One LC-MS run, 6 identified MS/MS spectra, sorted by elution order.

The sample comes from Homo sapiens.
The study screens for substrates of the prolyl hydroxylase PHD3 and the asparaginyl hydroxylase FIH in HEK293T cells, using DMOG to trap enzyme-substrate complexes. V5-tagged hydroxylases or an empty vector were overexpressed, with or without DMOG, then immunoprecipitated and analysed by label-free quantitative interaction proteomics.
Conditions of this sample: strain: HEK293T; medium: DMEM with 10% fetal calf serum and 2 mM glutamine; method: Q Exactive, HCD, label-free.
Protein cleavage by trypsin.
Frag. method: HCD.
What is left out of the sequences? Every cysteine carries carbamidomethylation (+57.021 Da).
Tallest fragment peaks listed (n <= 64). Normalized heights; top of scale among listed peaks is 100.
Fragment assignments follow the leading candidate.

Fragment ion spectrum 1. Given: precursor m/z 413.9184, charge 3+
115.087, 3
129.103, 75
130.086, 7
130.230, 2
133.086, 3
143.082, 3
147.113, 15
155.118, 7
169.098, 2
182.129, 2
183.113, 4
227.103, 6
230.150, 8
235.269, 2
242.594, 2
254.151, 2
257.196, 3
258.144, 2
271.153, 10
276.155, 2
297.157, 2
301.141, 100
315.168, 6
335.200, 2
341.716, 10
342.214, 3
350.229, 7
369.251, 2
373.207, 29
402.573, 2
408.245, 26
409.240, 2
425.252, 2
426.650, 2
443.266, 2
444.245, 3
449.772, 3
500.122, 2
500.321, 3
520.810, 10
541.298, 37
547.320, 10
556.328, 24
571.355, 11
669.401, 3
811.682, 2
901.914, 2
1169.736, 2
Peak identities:
  147.113 y1 +K
  276.155 y2 +E
  373.207 y3 +P
  444.245 y4 +A
  541.298 y5 +P
  271.153 y5++
  669.401 y6 +K
  335.200 y6++
  449.772 y8++ +TK
  520.810 y10++ +AA
  556.328 y11++ +A
  342.214 b4
  443.266 b5 +T
  571.355 b6 +K
  350.229 b7++ +K
  547.320 b11++
  129.103 y1-H2O
  130.086 y1-NH3
  258.144 y2-H2O
  182.129 b2-H2O
  183.113 b2-NH3
  254.151 b3-NH3
  425.252 b5-H2O
  341.716 b7-NH3++
  408.245 prec-NH3+++
  115.087 internal-AA-CO
  143.082 internal-AA
  169.098 internal-PA
  227.103 internal-PE
  230.150 internal-TK
  257.196 internal-KK
  315.168 internal-AAAT
Possible sequences:
- KAAATKKPAPEK (confidence 99%)
Share of listed intensity explained: 71%
Cleavages seen: 10 of 11

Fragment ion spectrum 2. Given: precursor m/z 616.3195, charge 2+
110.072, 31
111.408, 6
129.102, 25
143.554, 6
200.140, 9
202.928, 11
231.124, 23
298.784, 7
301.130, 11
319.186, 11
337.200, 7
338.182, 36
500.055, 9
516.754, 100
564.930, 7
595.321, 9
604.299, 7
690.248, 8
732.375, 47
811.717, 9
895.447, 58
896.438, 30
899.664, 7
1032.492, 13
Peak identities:
  338.182 y2 +YR
  595.321 y4 +KE
  732.375 y5 +H
  895.447 y6 +Y
  1032.492 y7 +H
  516.754 y7++
  200.140 b2 +AK
  337.200 b3 +H
  319.186 b3-H2O
  301.130 internal-HY
  110.072 immonium H
Possible sequences:
- AKHYHKEYR (confidence 99%)
Share of listed intensity explained: 68%
Cleavages seen: 5 of 8

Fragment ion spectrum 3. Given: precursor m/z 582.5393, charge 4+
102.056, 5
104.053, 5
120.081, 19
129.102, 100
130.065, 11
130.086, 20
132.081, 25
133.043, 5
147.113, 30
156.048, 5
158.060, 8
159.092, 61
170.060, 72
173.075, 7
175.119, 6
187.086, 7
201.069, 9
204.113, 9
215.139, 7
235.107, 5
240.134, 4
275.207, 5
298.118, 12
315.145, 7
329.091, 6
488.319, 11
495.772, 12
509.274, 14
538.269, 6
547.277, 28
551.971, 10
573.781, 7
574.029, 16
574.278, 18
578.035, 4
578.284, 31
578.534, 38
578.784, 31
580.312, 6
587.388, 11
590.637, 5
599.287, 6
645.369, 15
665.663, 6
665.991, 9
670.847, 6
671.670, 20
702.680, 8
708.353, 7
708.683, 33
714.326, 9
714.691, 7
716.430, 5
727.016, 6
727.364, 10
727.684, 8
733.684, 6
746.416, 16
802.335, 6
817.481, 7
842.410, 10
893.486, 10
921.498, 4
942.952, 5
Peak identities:
  147.113 y1 +K
  275.207 y2 +K
  580.312 y5 +SSM
  842.410 y7 +DF
  670.847 y11++
  551.971 y14+++ +GKK
  671.670 y17+++ +DED
  315.145 b2 +WQ
  727.684 b18+++
  129.102 y1-H2O
  130.086 y1-NH3
  298.118 b2-NH3
  578.035 prec-H2O++++
  578.284 prec-NH3++++
  102.056 immonium E
  104.053 immonium M
  120.081 immonium F
  159.092 immonium W
  578.534 prec-NH3++++ iso1
  578.784 prec-NH3++++ iso2
Possible sequences:
- WQDEDGKKQLEKDFSSMKK (confidence 90%)
Share of listed intensity explained: 47%
Cleavages seen: 7 of 18

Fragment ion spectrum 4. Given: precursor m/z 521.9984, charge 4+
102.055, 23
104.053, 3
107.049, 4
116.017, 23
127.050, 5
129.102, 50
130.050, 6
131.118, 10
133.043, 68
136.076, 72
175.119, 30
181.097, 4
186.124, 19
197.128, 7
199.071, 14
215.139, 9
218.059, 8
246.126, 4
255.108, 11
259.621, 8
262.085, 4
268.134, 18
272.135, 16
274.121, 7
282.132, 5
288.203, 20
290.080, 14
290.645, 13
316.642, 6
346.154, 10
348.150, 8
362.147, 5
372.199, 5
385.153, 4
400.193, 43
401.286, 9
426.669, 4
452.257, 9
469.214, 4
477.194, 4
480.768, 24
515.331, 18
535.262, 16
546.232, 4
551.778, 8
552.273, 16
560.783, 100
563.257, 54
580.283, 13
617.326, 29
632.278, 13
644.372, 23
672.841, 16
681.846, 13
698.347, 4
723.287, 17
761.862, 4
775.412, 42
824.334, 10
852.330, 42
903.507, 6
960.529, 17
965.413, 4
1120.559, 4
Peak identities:
  175.119 y1 +R
  288.203 y2 +L
  401.286 y3 +L
  515.331 y4 +N
  644.372 y5 +E
  775.412 y6 +M
  903.507 y7 +K
  452.257 y7++
  960.529 y8 +G
  480.768 y8++
  1120.559 y9 +C
  560.783 y9++
  617.326 y10++ +L
  681.846 y11++ +E
  761.862 y12++ +C
  272.135 b2 +DR
  400.193 b3 +Q
  563.257 b4 +Y
  282.132 b4++
  723.287 b5 +C
  362.147 b5++
  852.330 b6 +E
  426.669 b6++
  965.413 b7 +L
  551.778 y9-H2O++
  552.273 y9-NH3++
  672.841 y11-H2O++
  255.108 b2-NH3
  546.232 b4-NH3
  372.199 a3
  535.262 a4
  824.334 a6
  186.124 internal-GK
  218.059 internal-CG
  246.126 internal-LC-CO
  262.085 internal-CE-CO
  274.121 internal-LC
  290.080 internal-CE
  346.154 internal-CGK
  477.194 internal-CGKM
  102.055 immonium E
  104.053 immonium M
  133.043 immonium C(cam)
  136.076 immonium Y
Possible sequences:
- DRQYCELCGKMENLLR (confidence 99%)
Share of listed intensity explained: 80%
Cleavages seen: 14 of 15

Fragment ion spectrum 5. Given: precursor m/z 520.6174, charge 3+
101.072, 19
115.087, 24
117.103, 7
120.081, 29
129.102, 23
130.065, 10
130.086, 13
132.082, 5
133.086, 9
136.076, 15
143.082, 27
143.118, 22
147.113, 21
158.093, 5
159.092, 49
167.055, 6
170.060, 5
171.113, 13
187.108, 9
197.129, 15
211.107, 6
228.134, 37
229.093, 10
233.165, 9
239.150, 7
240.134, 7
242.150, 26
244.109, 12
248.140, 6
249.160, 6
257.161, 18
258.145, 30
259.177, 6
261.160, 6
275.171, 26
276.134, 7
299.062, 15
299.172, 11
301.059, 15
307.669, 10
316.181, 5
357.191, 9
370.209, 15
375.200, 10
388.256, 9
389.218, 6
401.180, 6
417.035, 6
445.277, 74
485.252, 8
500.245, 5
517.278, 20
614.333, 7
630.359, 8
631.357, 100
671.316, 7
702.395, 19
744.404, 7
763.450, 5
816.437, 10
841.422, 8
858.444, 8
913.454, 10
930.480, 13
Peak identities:
  147.113 y1 +K
  275.171 y2 +Q
  388.256 y3 +I
  445.277 y4 +G
  631.357 y5 +W
  316.181 y5++
  702.395 y6 +A
  816.437 y7 +N
  930.480 y8 +N
  143.082 b2 +AA
  242.150 b3 +V
  370.209 b4 +Q
  517.278 b5 +F
  630.359 b6 +L
  744.404 b7 +N
  858.444 b8 +N
  129.102 y1-H2O
  130.086 y1-NH3
  257.161 y2-H2O
  258.145 y2-NH3
  614.333 y5-NH3
  307.669 y5-NH3++
  913.454 y8-NH3
  841.422 b8-NH3
  115.087 a2
  143.118 internal-AV-CO
  171.113 internal-AV
  228.134 internal-VQ
  229.093 internal-NN
  233.165 internal-FL-CO
  244.109 internal-WG
  248.140 internal-QF-CO
  261.160 internal-FL
  276.134 internal-QF
  299.172 internal-AVQ
  357.191 internal-WGI
  375.200 internal-VQF
  389.218 internal-QFL
  485.252 internal-WGIQ
  101.072 immonium Q
  120.081 immonium F
  159.092 immonium W
Possible sequences:
- AAVQFLNNAWGIQK (confidence 99%)
Share of listed intensity explained: 82%
Cleavages seen: 12 of 13

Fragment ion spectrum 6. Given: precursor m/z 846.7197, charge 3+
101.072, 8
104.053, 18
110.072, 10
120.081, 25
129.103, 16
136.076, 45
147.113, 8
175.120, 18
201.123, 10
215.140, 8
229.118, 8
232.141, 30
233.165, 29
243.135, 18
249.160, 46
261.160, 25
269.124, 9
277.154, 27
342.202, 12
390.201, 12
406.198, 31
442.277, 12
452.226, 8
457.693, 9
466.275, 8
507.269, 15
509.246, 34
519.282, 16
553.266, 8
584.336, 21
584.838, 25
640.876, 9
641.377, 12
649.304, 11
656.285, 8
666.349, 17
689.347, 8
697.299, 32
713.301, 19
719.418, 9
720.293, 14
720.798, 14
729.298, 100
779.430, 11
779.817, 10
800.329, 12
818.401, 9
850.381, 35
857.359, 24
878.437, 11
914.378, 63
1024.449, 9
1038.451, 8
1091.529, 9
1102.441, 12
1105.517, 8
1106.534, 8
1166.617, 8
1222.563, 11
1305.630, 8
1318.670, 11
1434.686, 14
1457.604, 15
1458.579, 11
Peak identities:
  175.120 y1 +R
  232.141 y2 +G
  452.226 y4 +GY
  509.246 y5 +G
  656.285 y6 +M(ox)
  713.301 y7 +G
  800.329 y8 +S
  857.359 y9 +G
  914.378 y10 +G
  457.693 y10++
  1102.441 y12 +GM
  1457.604 y17
  729.298 y17++
  779.817 y18++ +T
  277.154 b2 +YI
  406.198 b3 +E
  519.282 b4 +L
  666.349 b5 +F
  779.430 b6 +L
  649.304 y7-CH4SO
  850.381 y10-CH4SO
  697.299 y17-CH4SO++
  720.293 y17-H2O++
  720.798 y17-NH3++
  249.160 a2
  215.140 internal-IE-CO
  233.165 internal-LF-CO
  243.135 internal-IE
  261.160 internal-LF
  269.124 internal-PGGG
  390.201 internal-ELF
  104.053 immonium M
  120.081 immonium F
  136.076 immonium Y
Possible sequences:
- YIELFLNSTPGGGSGMGGSGM(ox)GGYGR (confidence 99%)
Share of listed intensity explained: 71%
Cleavages seen: 17 of 25